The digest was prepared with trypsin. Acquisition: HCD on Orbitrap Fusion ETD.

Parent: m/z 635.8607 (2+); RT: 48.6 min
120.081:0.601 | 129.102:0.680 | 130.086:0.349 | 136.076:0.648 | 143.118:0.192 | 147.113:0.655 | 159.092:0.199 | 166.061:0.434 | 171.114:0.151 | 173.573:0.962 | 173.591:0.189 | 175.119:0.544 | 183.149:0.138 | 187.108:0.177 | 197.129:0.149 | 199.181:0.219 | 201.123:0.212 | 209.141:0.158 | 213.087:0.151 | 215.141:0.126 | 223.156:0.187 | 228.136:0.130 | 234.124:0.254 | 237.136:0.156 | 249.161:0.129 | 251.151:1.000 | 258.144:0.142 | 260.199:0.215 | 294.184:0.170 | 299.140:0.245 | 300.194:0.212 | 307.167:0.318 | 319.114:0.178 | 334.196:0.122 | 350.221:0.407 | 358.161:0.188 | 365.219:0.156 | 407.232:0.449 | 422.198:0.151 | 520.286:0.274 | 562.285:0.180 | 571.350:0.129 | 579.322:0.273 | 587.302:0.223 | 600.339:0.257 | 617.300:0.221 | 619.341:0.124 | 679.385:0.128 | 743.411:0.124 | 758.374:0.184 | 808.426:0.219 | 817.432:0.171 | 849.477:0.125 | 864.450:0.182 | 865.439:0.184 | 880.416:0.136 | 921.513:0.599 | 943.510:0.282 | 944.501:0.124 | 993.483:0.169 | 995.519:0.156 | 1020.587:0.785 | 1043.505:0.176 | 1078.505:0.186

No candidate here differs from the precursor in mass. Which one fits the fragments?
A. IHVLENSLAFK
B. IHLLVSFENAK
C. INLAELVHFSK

Final answer: A, IHVLENSLAFK. Totals of matched b and y ions: 10 for A, 4 for B and 3 for C.

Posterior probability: 99%
Peak identities: b2+ 251.151 | y9+ 1020.587 | y1-H2O+ 129.102 | y1+ 147.113 | imm. F 120.081 | y8+ 921.513 | b3+ 350.221 | y1-NH3+ 130.086 | y10++ 579.322 | y7+ 808.426 | a2+ 223.156 | y2+ 294.184 | y3+ 365.219 | y6+ 679.385